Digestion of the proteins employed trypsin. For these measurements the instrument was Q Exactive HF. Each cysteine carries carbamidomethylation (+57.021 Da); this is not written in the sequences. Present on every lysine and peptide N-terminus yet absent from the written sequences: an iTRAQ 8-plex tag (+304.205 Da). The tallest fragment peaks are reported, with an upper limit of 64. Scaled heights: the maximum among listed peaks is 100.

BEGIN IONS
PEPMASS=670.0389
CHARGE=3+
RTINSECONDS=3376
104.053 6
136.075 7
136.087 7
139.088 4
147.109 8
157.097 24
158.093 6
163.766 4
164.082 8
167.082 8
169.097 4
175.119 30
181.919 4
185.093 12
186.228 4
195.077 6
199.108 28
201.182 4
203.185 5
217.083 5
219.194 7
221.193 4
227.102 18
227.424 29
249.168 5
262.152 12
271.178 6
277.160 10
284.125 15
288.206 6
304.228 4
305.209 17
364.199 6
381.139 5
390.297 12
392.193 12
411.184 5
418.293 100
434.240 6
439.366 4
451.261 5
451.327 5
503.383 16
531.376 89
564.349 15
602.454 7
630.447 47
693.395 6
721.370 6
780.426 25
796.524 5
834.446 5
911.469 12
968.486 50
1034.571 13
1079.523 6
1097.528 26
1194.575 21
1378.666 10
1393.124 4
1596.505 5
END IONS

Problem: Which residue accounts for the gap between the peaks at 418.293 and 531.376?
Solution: Taking the difference yields 113.083, in agreement with leucine or isoleucine (L/I), residue mass 113.084.

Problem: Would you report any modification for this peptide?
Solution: Nope.

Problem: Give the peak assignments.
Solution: 418.293 = b1, 531.376 = b2, 968.486 = y8, 630.447 = b3, 175.119 = y1, 199.108 = int(PE-28), 1097.528 = y9, 780.426 = y6, 157.097 = int(PS-28), 1194.575 = y10, 227.102 = int(PE), 503.383 = a2, 284.125 = int(PEG), 564.349 = y4, 185.093 = int(PS), 390.297 = a1, 911.469 = y7, 1378.666 = y12, 167.082 = int(PS-18), 602.454 = a3, 136.075 = immonium Y, 288.206 = y2, 1079.523 = y9-18, 434.240 = y3-17, 271.178 = y2-17, 693.395 = y5, 104.053 = immonium M, 158.093 = y1-17, 796.524 = b5-18, 217.083 = int(SE), 451.261 = y3, 411.184 = int(PSPE)

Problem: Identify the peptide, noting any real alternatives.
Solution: LLVPSPEGMSEIYLR
Confidence: 99%

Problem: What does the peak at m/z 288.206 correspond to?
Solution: The ion observed at m/z 288.206 is y2. It represents the last 2 residues (LR), charge 1+.

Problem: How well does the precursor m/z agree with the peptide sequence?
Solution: Against the calculated m/z of 670.0412, the error is -3.4 ppm.

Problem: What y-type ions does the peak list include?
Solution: y1, y2, y3, y4, y5, y6, y7, y8, y9, y10 and y12.

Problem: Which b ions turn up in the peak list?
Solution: b1, b2 and b3.